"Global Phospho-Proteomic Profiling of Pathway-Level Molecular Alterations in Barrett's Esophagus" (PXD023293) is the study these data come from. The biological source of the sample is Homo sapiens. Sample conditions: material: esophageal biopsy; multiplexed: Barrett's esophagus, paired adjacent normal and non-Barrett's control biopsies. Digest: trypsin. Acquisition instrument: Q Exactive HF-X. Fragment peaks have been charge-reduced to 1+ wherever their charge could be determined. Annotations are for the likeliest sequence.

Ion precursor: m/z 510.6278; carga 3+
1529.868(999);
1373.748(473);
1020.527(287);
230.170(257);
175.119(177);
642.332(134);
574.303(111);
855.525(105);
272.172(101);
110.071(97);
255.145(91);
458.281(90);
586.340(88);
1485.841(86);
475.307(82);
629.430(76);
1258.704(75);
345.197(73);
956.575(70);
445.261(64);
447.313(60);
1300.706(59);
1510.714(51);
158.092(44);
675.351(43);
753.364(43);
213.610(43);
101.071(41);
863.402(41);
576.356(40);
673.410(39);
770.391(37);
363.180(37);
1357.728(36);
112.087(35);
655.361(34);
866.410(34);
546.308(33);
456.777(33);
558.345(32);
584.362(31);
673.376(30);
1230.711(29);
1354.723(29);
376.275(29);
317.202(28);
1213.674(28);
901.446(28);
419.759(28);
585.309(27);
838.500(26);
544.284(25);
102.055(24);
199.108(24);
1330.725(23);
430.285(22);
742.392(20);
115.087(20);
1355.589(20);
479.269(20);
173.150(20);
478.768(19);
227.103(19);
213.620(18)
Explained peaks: 175.12: y1; 272.17: y2; 629.43: y3; 855.53: y5; 956.58: y6; 1213.67: y8; 317.20: b1; 445.26: b2; 574.30: b3; 675.35: b4; 901.45: b6; 1258.70: b7; 158.09: y1-17; 255.15: y2-17; 838.50: y5-17; 546.31: a3; 1230.71: a7; 1529.87: precursor; 584.36: internal PEK[+229.1629]; 101.07: imm(Q); 102.06: imm(E); 112.09: imm(R-17); 230.17: whole tag
Peptide: [+229.1629]-SQETPEK[+229.1629]PR
Conf.: high
Mods: a TMT 6/10/11-plex tag on the N-terminus and a TMT 6/10/11-plex tag on K7
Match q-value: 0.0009
Taxon: Homo sapiens
Precursor neutral mass: 1528.862 Da